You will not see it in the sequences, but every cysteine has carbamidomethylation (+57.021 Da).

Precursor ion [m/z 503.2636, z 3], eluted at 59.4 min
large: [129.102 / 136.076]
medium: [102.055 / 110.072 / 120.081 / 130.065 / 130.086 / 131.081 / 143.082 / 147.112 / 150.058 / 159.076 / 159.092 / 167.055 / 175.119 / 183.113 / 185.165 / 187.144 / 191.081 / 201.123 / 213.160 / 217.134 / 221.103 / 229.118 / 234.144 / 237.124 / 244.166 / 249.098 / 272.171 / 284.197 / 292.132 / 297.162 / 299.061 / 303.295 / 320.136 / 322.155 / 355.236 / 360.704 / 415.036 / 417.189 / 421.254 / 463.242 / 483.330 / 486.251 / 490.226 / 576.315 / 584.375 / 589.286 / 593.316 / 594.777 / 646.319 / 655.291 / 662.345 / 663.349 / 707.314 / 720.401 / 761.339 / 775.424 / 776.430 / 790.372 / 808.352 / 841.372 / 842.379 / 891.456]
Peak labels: 147.112 y1 +K; 131.081 y2^2+ +N; 490.226 y4 +DN; 589.286 y5 +V; 646.319 y6 +G; 761.339 y7 +N(deam); 483.330 b5; 584.375 b6 +T; 129.102 y1-H2O; 130.086 y1-NH3; 355.236 int LAAV; 136.076 imm Y
Assignment: KLAAVTYN(deam)GVDNNK
Reliability: 95%
Also possible: -
Modified residues: deamidation on N8
Calculated monoisotopic mass: 1506.7678 Da
Precursor mass error: +0.8 ppm
Intensity explained: 29%
Bond coverage: 8 of 13
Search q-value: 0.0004
Protein: Septin-7 (SEPTIN7, Q16181)
Taxon: Homo sapiens
Stretches of unproven order: K1-V5, D11-N12

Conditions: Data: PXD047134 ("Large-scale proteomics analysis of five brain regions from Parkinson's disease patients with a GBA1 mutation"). Organism of origin: Homo sapiens. Experimental condition: material: brain tissue; clinical group: idiopathic Parkinson's disease. The proteins underwent trypsin digestion. Mass spectrometer: Q Exactive HF. Fragmentation method: HCD.